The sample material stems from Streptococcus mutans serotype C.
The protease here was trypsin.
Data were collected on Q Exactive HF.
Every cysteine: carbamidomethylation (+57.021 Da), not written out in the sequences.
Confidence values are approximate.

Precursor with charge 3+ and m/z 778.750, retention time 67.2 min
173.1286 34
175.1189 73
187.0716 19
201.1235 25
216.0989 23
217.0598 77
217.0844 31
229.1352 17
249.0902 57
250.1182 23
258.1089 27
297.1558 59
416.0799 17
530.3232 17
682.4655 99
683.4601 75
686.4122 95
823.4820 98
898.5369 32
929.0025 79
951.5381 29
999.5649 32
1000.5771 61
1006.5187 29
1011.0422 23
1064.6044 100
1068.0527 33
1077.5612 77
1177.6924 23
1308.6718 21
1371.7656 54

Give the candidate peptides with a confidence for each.
VTNYGNNSIGHILQHGVILER
Confidence: confident

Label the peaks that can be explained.
173.1286: a2, 175.1189: y1, 201.1235: b2, 297.1558: b3-H2O, 530.3232: y4, 686.4122: y6, 823.4820: y7, 929.0025: y17++, 951.5381: y8, 1064.6044: y9, 1177.6924: y10, 1371.7656: y12

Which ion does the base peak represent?
The m/z 1064.6044 peak is y9, meaning the last 9 residues (LQHGVILER), charge 1+.

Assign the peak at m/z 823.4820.
That peak, m/z 823.4820, is y7: the last 7 residues (HGVILER), charge 1+.

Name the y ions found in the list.
y1, y4, y6, y7, y8, y9, y10, y12 and y17.

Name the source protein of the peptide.
Fe-S cluster assembly protein SufD (sufD, A0AAX1K0Z8), residues 287 to 307.